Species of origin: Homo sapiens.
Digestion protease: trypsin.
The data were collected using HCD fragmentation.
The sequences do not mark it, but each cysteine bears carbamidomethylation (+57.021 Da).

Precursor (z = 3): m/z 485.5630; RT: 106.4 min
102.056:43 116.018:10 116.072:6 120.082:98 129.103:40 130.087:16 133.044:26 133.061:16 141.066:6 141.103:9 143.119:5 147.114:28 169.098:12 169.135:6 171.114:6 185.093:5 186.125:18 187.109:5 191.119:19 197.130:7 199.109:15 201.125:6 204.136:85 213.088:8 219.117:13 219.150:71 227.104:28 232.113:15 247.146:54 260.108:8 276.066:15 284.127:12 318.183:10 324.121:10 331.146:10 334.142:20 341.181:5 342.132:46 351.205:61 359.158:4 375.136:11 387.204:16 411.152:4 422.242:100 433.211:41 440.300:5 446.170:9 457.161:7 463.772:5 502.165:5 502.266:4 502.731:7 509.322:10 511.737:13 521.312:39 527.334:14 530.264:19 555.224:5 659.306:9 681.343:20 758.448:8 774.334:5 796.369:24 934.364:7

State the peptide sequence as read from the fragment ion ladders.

The precursor at m/z 485.5630 with charge 3+ has a neutral mass of 1453.667 Da.

From the C-terminus, the y series, with water plus one proton (19.018) as its origin:
y1 147.114: +128.096 = K
y2 204.136: +57.022 = G
y3 351.205: +147.069 = F
y4 422.242: +71.037 = A
y5 521.312: +99.070 = V
y6 681.343: +160.031 = C(+57.02)
y7 796.369: +115.026 = D
The gap from the last y ion to the whole peptide (MH+) is 658.31, which corresponds to a stretch that the mass alone does not identify

b ladder, read from the N-terminal end, beginning with a proton (1.007):
b2 247.146: +246.139 = tentatively F + V, order unknown
b3 318.183: +71.037 = A
b4 433.211: +115.028 = maybe D
b5 530.264: +97.053 = P
b6 659.306: +129.042 = E
b7 774.334: +115.028 = D
b8 934.364: +160.030 = C(+57.02)

Together the steps give [246.139]A[115.028]PEDCVAFGK, with each open stretch written as its mass.

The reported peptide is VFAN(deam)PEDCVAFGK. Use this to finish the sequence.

VF weighs 246.137, for the gap of 246.139.
N(deam) weighs 115.027, for the gap of 115.028.
Whole peptide: calculated 1453.655 Da, measured 1453.667.

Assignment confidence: 99%
Fragment assignments:
147.114,y1
204.136,y2
351.205,y3
422.242,y4
521.312,y5
681.343,y6
796.369,y7
511.737,y9++
247.146,b2
318.183,b3
433.211,b4
530.264,b5
659.306,b6
774.334,b7
934.364,b8
129.103,y1-H2O
130.087,y1-NH3
186.125,y2-H2O
187.109,y2-NH3
502.731,y9-H2O++
219.150,a2
502.266,a5
143.119,int VA-CO
171.114,int VA
185.093,int N(deam)P-CO
199.109,int PE-CO
213.088,int N(deam)P
227.104,int PE
232.113,int CV-CO
260.108,int CV
276.066,int DC
284.127,int AN(deam)P
324.121,int N(deam)PE-H2O
331.146,int CVA
334.142,int FAN(deam)
342.132,int N(deam)PE
375.136,int DCV
446.170,int DCVA
457.161,int N(deam)PED
502.165,int PEDC
102.056,E immonium
120.082,F immonium
133.044,C(cam) immonium